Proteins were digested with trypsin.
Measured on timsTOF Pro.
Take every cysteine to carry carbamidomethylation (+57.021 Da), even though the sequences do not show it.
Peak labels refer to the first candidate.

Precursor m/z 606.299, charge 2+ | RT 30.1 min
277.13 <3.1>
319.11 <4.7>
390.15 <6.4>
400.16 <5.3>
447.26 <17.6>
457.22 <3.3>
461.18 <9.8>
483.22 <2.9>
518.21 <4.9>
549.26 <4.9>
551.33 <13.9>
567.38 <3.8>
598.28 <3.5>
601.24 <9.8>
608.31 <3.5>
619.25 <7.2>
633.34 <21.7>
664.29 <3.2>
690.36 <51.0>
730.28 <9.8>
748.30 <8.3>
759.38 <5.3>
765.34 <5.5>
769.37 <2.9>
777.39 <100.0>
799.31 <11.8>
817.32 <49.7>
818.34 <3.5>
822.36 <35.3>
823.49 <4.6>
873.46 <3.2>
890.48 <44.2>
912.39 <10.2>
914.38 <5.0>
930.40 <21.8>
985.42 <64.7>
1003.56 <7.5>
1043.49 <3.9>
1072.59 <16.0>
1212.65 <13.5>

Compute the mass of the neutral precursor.
With 1.00728 as the proton mass, (m/z − 1.00728) × 2 = 1210.583 Da.

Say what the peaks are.
- 985.42: y8
- 822.36: y7
- 447.26: b4
- 765.34: y6
- 549.26: y4
- 664.29: y5

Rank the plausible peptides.
#1 LIYGTDWMGR, 0.99

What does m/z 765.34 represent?
m/z 765.34 is assigned as y6, that is, the last 6 residues (TDWMGR), charge 1+.

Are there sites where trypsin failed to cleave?
No missed cleavages.